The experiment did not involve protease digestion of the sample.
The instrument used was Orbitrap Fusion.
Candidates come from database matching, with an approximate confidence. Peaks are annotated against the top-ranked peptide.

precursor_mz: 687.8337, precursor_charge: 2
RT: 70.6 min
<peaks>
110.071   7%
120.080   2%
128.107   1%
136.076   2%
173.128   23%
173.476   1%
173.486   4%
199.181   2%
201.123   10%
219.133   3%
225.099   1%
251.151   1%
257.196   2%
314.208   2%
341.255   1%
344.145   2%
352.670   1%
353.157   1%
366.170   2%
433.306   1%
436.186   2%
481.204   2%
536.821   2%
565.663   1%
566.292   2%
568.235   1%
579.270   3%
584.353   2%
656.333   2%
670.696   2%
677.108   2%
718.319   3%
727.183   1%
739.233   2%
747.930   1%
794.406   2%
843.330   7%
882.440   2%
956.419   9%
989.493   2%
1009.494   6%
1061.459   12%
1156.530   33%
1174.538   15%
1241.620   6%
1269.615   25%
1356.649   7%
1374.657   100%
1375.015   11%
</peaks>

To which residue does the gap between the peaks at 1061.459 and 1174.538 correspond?
Gap: 113.079 | Match: leucine or isoleucine (L/I) | Residue mass: 113.084

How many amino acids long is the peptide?
Residues: 12.

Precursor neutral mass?
The m/z less the proton mass (1.00728), all multiplied by 2, is 1373.653 Da.

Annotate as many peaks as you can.
219.133 [y2]; 366.170 [y3]; 718.319 [y6]; 1061.459 [y9]; 1174.538 [y10]; 201.123 [b2]; 314.208 [b3]; 794.406 [b7]; 1009.494 [b9]; 1156.530 [b10]; 1269.615 [b11]; 173.128 [a2]; 1241.620 [a11]; 1374.657 [parent]; 225.099 [internal-HS]; 251.151 [internal-LH]; 344.145 [internal-IDD]; 353.157 [internal-HSQ]; 481.204 [internal-DDLH]; 110.071 [immonium H]

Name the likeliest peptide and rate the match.
SLIDDLHSQM(+15.99)LS, probability 99%

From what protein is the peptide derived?
Myocardin-related transcription factor A (MRTFA, Q969V6), residues 838 to 849.

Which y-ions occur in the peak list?
y2, y3, y6, y9 and y10.

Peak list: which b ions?
b2, b3, b7, b9, b10 and b11.